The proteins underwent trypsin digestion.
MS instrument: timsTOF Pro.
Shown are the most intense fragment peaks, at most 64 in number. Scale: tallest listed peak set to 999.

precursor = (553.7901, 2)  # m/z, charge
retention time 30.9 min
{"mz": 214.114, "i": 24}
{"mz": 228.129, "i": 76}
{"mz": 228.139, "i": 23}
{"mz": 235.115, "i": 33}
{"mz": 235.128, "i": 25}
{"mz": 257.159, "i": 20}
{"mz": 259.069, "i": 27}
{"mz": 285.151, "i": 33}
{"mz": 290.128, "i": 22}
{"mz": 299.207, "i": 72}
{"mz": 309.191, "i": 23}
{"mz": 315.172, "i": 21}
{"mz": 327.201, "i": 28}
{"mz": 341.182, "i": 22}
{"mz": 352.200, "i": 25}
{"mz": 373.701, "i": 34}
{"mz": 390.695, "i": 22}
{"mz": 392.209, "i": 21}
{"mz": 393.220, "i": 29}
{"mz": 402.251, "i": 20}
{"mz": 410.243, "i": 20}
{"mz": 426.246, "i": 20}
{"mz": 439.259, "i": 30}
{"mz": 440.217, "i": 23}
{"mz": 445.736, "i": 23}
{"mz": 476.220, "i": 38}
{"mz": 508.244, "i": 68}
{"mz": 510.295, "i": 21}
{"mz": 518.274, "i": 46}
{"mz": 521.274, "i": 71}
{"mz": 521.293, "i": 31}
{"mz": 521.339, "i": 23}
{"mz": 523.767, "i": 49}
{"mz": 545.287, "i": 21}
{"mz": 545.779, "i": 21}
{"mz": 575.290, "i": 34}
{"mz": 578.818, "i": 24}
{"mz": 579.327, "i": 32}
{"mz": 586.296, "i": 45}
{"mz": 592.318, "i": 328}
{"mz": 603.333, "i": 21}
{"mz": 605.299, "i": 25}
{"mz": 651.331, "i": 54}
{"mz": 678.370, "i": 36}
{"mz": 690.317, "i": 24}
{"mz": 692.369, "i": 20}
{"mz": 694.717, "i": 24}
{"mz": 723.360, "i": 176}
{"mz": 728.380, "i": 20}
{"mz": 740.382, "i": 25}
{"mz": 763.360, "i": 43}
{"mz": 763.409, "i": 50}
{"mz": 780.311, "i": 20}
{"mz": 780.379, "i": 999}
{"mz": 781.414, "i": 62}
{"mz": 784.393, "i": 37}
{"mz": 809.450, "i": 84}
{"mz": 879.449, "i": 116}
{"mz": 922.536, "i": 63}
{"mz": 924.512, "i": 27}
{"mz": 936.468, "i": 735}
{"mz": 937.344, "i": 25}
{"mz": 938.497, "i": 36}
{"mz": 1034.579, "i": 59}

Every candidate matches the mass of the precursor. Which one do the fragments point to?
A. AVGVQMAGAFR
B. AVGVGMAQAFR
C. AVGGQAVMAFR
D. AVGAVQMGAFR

B, i.e. AVGVGMAQAFR.

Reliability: 99%
Ion assignments: a4 (299.207), b4-H2O (309.191), b4 (327.201), y7++ (390.695), y3 (393.220), y10++ (518.274), y4 (521.274), parent-NH3++ (545.287), y5-NH3 (575.290), b7 (586.296), y5 (592.318), y6 (723.360), y7-NH3 (763.360), y7 (780.379), y8 (879.449), y9 (936.468)